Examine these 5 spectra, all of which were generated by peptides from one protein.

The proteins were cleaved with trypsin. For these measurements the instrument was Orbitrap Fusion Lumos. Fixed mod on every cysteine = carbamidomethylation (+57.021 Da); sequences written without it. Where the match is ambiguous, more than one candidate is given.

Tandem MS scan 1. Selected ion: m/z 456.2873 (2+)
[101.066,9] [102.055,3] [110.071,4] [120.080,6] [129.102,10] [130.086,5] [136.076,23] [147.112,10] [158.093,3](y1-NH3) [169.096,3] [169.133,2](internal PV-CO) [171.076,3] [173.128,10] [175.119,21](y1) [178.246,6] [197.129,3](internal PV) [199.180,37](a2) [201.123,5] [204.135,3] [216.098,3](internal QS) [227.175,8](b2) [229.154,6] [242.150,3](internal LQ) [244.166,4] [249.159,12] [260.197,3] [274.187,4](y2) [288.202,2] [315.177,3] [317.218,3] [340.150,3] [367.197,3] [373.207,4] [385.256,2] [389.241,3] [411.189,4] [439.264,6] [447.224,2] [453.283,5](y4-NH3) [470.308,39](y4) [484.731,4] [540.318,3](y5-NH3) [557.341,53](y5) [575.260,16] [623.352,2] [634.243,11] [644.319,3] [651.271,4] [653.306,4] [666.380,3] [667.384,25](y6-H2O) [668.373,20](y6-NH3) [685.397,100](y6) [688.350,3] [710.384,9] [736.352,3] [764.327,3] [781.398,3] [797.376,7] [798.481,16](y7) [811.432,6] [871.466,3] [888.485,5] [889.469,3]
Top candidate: LLQSPVVR (99%)

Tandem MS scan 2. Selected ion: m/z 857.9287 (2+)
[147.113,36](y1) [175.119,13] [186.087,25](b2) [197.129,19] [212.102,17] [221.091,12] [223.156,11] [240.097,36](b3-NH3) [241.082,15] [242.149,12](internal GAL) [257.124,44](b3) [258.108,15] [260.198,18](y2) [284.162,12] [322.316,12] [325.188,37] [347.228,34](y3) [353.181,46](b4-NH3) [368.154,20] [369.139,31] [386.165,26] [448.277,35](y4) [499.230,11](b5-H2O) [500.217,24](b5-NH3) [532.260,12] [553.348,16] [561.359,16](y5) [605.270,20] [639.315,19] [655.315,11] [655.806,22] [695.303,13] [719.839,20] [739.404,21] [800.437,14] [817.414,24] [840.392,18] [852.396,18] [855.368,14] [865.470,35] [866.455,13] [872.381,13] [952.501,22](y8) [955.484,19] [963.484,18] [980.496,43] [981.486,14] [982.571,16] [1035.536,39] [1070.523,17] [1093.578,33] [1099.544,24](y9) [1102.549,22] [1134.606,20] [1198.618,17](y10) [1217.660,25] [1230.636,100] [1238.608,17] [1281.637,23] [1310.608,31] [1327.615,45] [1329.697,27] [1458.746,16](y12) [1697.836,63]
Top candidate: QGALM[Oxidation]VM[Oxidation]NNYLTSIK (99%)

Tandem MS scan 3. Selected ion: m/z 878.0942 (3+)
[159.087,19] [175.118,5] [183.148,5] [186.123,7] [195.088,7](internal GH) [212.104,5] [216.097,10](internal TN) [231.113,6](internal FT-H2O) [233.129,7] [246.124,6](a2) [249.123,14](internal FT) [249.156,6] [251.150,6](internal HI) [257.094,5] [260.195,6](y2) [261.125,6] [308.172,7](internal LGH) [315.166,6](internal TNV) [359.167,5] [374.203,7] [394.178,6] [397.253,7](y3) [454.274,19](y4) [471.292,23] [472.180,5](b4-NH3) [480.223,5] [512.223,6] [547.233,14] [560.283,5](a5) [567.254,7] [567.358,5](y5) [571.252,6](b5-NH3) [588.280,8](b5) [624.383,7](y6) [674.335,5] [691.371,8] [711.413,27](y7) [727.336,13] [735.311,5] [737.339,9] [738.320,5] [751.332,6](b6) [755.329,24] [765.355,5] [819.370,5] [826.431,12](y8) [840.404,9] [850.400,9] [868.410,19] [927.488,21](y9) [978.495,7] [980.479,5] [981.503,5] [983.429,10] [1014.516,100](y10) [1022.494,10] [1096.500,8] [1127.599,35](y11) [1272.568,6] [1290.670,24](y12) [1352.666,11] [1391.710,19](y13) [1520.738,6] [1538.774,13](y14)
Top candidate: WSTNVYSQGAFTYISTDSGLGHIK (99%)

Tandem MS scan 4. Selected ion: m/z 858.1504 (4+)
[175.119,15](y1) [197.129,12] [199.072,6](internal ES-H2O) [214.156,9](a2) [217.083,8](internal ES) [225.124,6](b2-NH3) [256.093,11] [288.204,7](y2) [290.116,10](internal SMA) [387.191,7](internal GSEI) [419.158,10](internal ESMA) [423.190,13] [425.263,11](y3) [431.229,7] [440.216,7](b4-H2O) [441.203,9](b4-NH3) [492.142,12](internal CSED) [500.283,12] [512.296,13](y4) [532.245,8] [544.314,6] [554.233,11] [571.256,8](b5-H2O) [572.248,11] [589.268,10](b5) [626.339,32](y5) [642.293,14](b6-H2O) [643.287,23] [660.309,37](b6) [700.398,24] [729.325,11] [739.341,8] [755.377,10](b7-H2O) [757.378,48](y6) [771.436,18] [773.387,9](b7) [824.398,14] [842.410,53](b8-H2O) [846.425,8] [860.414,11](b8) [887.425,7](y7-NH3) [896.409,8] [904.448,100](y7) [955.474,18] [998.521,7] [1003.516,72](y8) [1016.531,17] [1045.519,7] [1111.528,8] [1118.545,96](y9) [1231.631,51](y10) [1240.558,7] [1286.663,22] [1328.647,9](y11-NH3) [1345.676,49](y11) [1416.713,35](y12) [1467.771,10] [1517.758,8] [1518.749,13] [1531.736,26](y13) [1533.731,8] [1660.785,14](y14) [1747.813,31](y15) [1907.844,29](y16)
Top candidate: QIESMAISLYGSEICSEDANLDVFMNSHIR (99%)

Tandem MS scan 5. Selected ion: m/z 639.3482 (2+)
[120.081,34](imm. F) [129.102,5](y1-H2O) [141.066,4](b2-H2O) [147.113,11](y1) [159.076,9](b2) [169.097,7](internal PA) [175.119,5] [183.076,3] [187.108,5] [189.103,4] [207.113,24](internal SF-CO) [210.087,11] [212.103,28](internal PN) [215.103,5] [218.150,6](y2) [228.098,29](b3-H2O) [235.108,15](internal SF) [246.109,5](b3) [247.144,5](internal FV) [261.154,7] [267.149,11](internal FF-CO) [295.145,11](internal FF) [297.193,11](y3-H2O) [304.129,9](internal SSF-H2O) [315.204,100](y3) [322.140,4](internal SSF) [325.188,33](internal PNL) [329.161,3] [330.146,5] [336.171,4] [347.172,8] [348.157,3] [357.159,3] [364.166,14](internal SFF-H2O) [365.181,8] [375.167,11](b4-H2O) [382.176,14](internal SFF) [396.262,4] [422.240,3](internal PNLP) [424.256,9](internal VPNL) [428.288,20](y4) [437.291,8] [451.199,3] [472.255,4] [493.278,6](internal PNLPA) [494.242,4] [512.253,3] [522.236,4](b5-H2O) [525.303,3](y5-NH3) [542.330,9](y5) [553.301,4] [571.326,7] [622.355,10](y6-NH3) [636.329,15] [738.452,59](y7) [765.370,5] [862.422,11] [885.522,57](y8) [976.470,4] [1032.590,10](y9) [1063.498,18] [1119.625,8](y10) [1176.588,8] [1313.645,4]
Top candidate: ASSFFVPNLPAK (99%)

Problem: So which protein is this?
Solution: Amine oxidase domain-containing protein (g.28406, A0A1B6GBZ3, Cuerna arida).

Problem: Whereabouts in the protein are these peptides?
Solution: LLQSPVVR (155-162), QIESMAISLYGSEICSEDANLDVFMNSHIR (192-221), QGALMVMNNYLTSIK (233-247), ASSFFVPNLPAK (344-355), WSTNVYSQGAFTYISTDSGLGHIK (467-490).

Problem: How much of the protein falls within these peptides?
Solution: Coverage 16% (89/552 residues).